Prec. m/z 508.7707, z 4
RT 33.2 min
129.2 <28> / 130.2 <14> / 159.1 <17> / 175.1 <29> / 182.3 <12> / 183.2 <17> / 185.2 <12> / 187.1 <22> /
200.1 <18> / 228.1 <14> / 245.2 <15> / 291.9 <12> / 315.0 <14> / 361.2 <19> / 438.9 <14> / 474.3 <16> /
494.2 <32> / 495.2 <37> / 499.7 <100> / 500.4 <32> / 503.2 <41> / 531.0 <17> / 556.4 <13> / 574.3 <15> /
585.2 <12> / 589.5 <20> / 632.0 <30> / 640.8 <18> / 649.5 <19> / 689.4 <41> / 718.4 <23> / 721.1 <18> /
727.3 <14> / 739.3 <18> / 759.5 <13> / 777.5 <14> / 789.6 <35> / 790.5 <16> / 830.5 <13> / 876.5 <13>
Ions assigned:
649.5 → y7+
777.5 → y8+
876.5 → y9+
438.9 → y9++
495.2 → y10++
531.0 → y11++
574.3 → y12++
632.0 → y13++
689.4 → y14++
739.3 → y15++
556.4 → b5+
500.4 → b14+++
129.2 → y1-H2O+
187.1 → y2-NH3+
Peptide: IKSVQVDDSAIVKDGSGEGK, probability 99%
Chemical formula: C85H146N24O33; Theoretical neutral mass: 2031.0484 Da; Matched intensity: 36%; Bonds covered: 10 of 19; Protein's organism: Methylorubrum extorquens; Neutral mass: 2031.054 Da; Residues whose order the peaks leave open: I1-Q5, G15-K20

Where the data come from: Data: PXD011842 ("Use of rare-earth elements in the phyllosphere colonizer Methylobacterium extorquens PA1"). The sample analysed here came from Methylorubrum extorquens PA1. Sample details: strain: PA1; material: bacterial cells. Proteolytic enzyme: trypsin. Setup: Orbitrap Fusion, HCD. Fragment m/z values are accurate only to about 0.5.